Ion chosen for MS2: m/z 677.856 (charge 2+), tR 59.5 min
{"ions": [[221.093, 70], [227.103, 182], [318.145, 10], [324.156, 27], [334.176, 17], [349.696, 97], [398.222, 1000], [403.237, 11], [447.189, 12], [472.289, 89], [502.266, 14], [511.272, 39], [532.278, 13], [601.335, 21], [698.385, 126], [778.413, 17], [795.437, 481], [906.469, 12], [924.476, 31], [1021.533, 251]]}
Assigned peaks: y3+ +PK(+72.02)R 472.29, y4+ +E 601.34, y5+ +P 698.39, y5++ 349.70, y6+ +P 795.44, y6++ 398.22, y7+ +E 924.48, y8+ +P 1021.53, y8++ 511.27, b2+ +YG 221.09, b3+ +I 334.18, y6-NH3+ 778.41, y7-H2O+ 906.47, y8-H2O++ 502.27, int(PE) 227.10, int(PEP) 324.16
Proposed peptide: YGIPEPPEPK(+72.02)R
Est. probability: 90%
Monoisotopic mass: 1353.6929 Da
Share of listed intensity explained: 98%
Cleavages seen: 7 of 10
Precursor neutral mass: 1353.697 Da
Order not fixed by the main ion series: Y1-G2, P9-R11

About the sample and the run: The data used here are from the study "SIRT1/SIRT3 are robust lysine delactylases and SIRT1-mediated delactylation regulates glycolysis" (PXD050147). The material is from Homo sapiens. HepG2 cell lysates were digested in solution with trypsin. Peptides were enriched with pan anti-Kla or pan anti-Kac antibody beads in NETN buffer, eluted with 0.1% TFA, and analysed label-free on a Q Exactive HF. Conditions of this sample: strain: HepG2; material: cells; health: hepatoblastoma; genotype: SIRT1 knockout; extract: lysine lactylation peptide enrichment (pan anti-Kla). Proteins were subjected to digestion with trypsin. Recorded with HCD fragmentation (instrument: Q Exactive HF).